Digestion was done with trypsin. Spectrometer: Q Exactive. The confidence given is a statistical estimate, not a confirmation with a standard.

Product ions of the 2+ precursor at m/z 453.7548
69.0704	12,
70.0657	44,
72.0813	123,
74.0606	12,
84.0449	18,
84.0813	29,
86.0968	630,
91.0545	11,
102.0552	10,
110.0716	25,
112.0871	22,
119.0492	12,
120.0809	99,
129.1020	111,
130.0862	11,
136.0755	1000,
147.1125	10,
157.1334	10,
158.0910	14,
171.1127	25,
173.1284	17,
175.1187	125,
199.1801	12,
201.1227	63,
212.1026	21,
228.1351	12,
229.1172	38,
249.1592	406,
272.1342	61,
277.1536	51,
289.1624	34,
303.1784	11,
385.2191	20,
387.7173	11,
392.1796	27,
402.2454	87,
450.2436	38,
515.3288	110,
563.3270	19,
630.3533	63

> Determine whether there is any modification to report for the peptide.
Modifications to report: none.

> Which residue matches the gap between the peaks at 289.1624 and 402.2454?
Between the peaks lies a gap of 113.0830, matching leucine or isoleucine (L/I), for which the residue mass is 113.0841.

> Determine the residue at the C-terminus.
R (arginine).

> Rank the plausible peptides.
  YLDIINR (99%)

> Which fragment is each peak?
m/z 136.0755: immonium Y
m/z 86.0968: immonium L/I
m/z 249.1592: a2
m/z 175.1187: y1
m/z 515.3288: y4
m/z 402.2454: y3
m/z 201.1227: internal LD-CO
m/z 630.3533: y5
m/z 272.1342: y2-NH3
m/z 277.1536: b2
m/z 229.1172: internal LD
m/z 289.1624: y2
m/z 392.1796: b3
m/z 112.0871: immonium R-NH3
m/z 385.2191: y3-NH3
m/z 158.0910: y1-NH3
m/z 228.1351: internal IN

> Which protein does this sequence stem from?
ATP-dependent endonuclease (A6E75_13420, A0A2T9QAS6), residues 246 to 252; the same sequence is also encoded elsewhere (other genes: 1).

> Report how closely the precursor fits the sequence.
Expected m/z 453.7558; deviation -2.2 ppm.

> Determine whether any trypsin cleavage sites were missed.
The peptide contains none.